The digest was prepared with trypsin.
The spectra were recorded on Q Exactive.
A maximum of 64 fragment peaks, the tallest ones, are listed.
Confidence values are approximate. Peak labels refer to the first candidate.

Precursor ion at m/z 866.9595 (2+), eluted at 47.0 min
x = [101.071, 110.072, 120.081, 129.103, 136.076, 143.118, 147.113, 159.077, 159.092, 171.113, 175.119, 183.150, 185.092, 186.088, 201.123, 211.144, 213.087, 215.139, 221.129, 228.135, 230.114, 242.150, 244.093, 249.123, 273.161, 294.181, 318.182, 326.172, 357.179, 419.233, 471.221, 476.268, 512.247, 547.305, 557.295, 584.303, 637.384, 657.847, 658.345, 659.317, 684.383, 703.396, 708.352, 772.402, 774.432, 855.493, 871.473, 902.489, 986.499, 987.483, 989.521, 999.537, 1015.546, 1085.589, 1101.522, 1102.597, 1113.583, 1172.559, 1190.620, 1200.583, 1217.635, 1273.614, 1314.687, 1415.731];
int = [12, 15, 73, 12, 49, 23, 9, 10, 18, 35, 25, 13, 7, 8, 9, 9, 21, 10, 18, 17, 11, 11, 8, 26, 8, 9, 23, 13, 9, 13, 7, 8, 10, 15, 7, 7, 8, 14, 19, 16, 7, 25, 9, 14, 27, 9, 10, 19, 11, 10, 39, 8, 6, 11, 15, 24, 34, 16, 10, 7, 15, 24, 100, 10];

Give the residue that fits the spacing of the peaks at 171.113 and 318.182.
Difference 147.069, in line with phenylalanine (F) (residue mass 147.068).

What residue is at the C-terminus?
Arginine (R)

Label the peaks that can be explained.
175.119: y1
476.268: y4
547.305: y5
703.396: y7
774.432: y8
902.489: y9
989.521: y10
1102.597: y11
1217.635: y12
657.847: y13^2
1415.731: y14
171.113: b2
318.182: b3
419.233: b4
1314.687: b14
1085.589: y11-NH3
143.118: a2
185.092: internal-PD-CO
201.123: internal-LS
213.087: internal-PD
221.129: internal-FT-CO
228.135: internal-AGV
242.150: internal-AGL
249.123: internal-FT
326.172: internal-PDL
101.071: immonium Q
120.081: immonium F
658.345: y13^2 13C

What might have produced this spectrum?
AVFTPDLSQAGVAGLMR
Confidence in the match: 0.99
Next best: none

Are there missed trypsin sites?
Missed sites: 0.

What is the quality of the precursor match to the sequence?
Referenced to the computed m/z of 866.9562, the error is +3.8 ppm.

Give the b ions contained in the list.
b2, b3, b4 and b14.